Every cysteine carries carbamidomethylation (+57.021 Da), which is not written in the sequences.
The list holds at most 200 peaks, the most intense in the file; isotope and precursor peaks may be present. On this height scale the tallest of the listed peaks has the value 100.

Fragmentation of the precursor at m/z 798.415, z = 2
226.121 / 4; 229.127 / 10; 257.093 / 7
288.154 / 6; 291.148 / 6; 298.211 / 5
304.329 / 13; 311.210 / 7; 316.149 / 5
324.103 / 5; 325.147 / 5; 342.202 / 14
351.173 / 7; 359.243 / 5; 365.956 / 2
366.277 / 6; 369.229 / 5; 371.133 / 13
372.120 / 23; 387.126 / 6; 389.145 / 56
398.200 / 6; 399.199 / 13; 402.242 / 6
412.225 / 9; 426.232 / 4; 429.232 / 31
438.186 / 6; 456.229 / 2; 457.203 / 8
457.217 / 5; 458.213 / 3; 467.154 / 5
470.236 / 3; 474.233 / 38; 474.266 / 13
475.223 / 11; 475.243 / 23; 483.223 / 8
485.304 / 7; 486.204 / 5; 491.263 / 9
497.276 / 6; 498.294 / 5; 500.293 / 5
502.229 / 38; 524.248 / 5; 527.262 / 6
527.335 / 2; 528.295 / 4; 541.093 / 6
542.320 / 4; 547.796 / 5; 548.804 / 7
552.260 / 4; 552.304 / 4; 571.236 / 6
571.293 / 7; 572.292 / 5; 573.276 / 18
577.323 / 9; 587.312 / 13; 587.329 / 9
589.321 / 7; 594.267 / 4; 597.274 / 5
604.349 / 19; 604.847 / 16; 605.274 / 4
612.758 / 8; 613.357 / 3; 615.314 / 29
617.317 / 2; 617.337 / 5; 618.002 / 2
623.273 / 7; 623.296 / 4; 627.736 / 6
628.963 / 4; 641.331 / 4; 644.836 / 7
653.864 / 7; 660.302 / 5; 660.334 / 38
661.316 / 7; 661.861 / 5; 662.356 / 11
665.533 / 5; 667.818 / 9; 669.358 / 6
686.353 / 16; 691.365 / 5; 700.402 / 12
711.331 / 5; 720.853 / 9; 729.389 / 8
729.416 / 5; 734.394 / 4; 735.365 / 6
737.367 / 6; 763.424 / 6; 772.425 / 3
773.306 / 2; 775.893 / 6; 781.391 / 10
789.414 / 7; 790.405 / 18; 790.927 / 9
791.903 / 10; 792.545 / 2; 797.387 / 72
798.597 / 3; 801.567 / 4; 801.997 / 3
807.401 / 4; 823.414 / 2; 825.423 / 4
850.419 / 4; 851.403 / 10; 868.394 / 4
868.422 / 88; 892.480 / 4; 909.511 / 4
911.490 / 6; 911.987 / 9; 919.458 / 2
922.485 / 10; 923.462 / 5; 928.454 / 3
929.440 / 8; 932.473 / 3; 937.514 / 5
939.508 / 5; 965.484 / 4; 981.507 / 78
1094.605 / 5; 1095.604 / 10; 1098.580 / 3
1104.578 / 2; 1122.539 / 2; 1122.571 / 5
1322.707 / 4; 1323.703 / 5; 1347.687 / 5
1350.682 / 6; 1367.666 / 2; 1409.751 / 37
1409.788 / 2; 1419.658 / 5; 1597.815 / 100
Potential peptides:
  WSDLILAHADDLAR: high, 99%
Matched intensity: 36% | Bond coverage: 11 of 13 | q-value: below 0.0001 | Organism: Caulobacter vibrioides | Observed mass: 1594.815 Da | Residues whose order the peaks leave open: A9-D10, A13-R14
Peak labels: 868.422 (y8), 981.507 (y9), 389.145 (b3), 502.229 (b4), 660.334 (y6), 1409.751 (y13), 615.314 (b5), 604.349 (y11++), 604.847 (y11++ iso1), 342.202 (internal DLI), 399.199 (y7++), 371.133 (b3-H2O), 474.266 (y4), 229.127 (y2-NH3), 851.403 (y8-NH3), 491.263 (y9++), 571.293 (y5-H2O), 789.414 (precursor-H2O++), 1350.682 (b12), 316.149 (internal SDL), 572.292 (y5-H2O iso1), 359.243 (y3), 661.861 (y12++), 1094.605 (y10), 1323.703 (y12 iso1), 547.796 (y10++), 1122.571 (b10), 850.419 (y8-H2O), 1322.707 (y12)

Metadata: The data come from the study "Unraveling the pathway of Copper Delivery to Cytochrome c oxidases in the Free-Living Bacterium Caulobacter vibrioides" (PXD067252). Taxon: Caulobacter vibrioides NA1000. Proteins were subjected to digestion with trypsin. Run on timsTOF Pro.